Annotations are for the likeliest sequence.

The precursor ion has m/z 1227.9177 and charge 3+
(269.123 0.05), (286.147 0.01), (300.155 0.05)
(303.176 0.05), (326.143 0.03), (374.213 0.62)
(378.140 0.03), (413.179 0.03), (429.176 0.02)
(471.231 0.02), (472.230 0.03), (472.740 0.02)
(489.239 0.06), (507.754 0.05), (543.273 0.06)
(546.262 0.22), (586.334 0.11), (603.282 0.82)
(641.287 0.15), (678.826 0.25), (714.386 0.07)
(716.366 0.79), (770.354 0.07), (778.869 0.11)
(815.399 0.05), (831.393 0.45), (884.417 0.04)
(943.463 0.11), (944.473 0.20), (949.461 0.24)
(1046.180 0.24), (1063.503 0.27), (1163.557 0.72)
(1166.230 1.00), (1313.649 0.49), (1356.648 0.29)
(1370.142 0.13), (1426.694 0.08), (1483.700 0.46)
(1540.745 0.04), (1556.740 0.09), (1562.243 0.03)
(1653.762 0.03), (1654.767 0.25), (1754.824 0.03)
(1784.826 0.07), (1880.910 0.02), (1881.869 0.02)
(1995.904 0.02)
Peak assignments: 303.176 -> y3+; 374.213 -> y4+; 489.239 -> y5+; 546.262 -> y6+; 603.282 -> y7+; 716.366 -> y8+; 831.393 -> y9+; 944.473 -> y10+; 472.740 -> y10++; 1356.648 -> y15+; 678.826 -> y15++; 1784.826 -> y19+; 1063.503 -> y23++; 1370.142 -> y29++; 300.155 -> b3+; 815.399 -> b7+; 943.463 -> b8+; 507.754 -> b9++; 543.273 -> b10++; 1313.649 -> b12+; 1556.740 -> b14+; 778.869 -> b14++; 949.461 -> b18++; 1654.767 -> b33++; 286.147 -> y3-NH3+; 471.231 -> y5-H2O+; 770.354 -> b14-NH3++; 269.123 -> internal-PGN; 326.143 -> internal-PGNG; 413.179 -> internal-PGNGS; 429.176 -> internal-PAME
Leading candidate: ADLMDRLQAALDNEAGGRPAMEPGNGSLDLGGDAAGR
Confidence: 0.90
Modifications: none
Theoretical neutral mass: 3680.7271 Da
Precursor error: +1.1 ppm
Intensity explained: 66%
Cleavages seen: 17 of 36
From protein: Heterogeneous nuclear ribonucleoprotein U (Hnrnpu, Q8VEK3)
Protein positions: 32-68
Species: Mus musculus
Order taken from the database: A1-L3, M4-L7, L11-D12, N13-E14, A15-R18, P19-E22, P23-S27, A35-R37

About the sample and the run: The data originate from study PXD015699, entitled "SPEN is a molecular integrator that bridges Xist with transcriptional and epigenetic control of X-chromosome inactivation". Species: Mus musculus. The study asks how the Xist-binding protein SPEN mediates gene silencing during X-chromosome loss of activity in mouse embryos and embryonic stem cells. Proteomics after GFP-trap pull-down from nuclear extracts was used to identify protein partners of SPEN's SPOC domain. Sample conditions: material: nuclear extract; extract: GFP-trap immunoprecipitate. Proteins were digested with trypsin. Spectra were acquired by HCD fragmentation; the instrument was Q Exactive HF-X.